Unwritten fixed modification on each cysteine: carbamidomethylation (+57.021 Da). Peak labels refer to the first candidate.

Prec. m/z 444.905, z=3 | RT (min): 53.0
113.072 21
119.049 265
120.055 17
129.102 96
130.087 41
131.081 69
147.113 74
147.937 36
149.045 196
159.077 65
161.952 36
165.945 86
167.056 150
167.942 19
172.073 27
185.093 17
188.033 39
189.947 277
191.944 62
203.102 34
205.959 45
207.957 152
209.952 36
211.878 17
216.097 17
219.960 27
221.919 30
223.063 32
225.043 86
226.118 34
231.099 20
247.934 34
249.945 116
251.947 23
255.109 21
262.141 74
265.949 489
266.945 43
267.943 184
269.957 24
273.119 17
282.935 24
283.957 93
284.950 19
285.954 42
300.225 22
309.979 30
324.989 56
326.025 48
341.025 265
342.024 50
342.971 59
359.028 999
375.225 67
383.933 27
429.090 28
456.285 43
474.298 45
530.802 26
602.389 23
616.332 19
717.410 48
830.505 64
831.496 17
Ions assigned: 147.113 = y1, 262.141 = y2, 375.225 = y3, 474.298 = y4, 602.389 = y5, 717.410 = y6, 830.505 = y7, 530.802 = y9^2+, 616.332 = y11^2+, 159.077 = b2, 273.119 = b3, 129.102 = y1-18, 130.087 = y1-17, 456.285 = y4-18, 255.109 = b3-18, 131.081 = a2
Sequence: TGNTELDKVLDK - strong
Modifications: none
Theoretical neutral mass: 1331.6933 Da
Bonds covered: 10 of 11
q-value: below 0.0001
From protein: Mid-cell-anchored protein Z (mapZ, Q8DR55)
Measured neutral mass: 1331.693 Da

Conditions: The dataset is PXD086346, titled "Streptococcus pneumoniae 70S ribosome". The sample originates from Streptococcus pneumoniae TIGR4. Conditions of this sample: strain: TIGR4; material: purified 70S ribosome; genotype: wild type; extract: in-gel trypsin digest, three gel slices. Peptides were generated by digestion with trypsin. Measured on Q Exactive HF.